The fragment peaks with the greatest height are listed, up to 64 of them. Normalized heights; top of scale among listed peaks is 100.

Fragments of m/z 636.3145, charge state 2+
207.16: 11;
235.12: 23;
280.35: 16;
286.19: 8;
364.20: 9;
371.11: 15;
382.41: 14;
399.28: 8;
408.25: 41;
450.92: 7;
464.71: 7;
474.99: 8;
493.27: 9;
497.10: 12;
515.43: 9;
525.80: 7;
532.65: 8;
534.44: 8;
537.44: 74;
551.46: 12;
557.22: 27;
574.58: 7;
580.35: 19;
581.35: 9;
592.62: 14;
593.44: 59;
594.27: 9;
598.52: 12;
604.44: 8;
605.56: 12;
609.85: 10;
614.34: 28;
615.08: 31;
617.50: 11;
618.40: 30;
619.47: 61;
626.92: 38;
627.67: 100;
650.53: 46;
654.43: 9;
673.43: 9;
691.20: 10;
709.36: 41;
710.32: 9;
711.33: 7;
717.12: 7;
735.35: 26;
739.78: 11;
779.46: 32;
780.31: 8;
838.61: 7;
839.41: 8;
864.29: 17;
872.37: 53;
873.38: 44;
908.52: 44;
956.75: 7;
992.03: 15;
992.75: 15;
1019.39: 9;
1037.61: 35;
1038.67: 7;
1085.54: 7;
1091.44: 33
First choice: YAEEELEQVR(+6) [confident]
Modified residues: a heavy SILAC label on R10
Formula: C48[13C]6H84N14O21
Theoretical neutral mass: 1270.6137 Da
Backbone bonds with an ion: 8 of 9
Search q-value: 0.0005
Organism: Mus musculus
Neutral mass: 1270.614 Da
Identified fragments: 207.16 a_2, 235.12 b_2, 280.35 y_2, 364.20 b_3, 408.25 y_3, 493.27 b_4, 537.44 y_4, 604.44 b_5-H2O, 627.67 precursor-H2O++, 650.53 y_5, 735.35 b_6, 779.46 y_6, 780.31 y_6 isotope, 864.29 b_7, 908.52 y_7, 1037.61 y_8, 1038.67 y_8 isotope, 1091.44 b_9

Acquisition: The sample under study is from Mus musculus. Recorded for this sample: strain: TtT/GF; material: cultured cells; silac mix: vehicle (light) and SB431542 TGFβ receptor I inhibitor (heavy); fraction: fraction 2. The enzyme used for digestion was trypsin. For these measurements the instrument was LTQ Orbitrap. Low-resolution MS/MS; allow 0.5 m/z on fragment masses.